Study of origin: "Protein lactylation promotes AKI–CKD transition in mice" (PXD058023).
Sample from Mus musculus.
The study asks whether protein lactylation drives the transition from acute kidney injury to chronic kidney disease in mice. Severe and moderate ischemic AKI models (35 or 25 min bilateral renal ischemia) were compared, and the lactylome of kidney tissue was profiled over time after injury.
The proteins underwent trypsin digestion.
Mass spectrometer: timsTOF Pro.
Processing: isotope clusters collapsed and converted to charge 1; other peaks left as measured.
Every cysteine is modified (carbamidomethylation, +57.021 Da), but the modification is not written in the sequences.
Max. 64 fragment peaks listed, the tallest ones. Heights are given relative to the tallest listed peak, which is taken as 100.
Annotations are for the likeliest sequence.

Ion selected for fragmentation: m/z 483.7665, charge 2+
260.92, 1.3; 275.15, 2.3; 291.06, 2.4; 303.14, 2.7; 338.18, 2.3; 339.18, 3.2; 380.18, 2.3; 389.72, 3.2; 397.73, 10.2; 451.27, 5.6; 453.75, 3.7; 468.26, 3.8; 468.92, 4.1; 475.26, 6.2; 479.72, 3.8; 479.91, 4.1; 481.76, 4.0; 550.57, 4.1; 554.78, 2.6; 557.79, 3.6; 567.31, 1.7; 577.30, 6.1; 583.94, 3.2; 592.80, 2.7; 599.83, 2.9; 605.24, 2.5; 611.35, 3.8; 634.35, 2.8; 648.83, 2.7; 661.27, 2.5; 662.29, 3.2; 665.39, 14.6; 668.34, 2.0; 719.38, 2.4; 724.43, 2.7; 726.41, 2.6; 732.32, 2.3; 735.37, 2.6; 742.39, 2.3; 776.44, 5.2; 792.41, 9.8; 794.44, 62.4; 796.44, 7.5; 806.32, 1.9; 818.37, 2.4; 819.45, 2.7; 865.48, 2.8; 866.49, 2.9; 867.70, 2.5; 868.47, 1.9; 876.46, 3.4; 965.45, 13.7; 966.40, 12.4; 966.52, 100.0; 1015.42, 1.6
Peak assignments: y2 +YR 338.18, y3 +L 451.27, y4 +K(+86.04) 665.39, y5 +E 794.44, y5^2+ 397.73, y6 +A 865.48, b6 792.41, y5-18 776.44, precursor 966.52
Sequence: TAEK(+86.04)LYR
Est. probability: 0.90
Modified residues: hydroxyisobutyrylation on K4
Cleavages seen: 6 of 6
Organism: Mus musculus
Order not fixed by the main ion series: none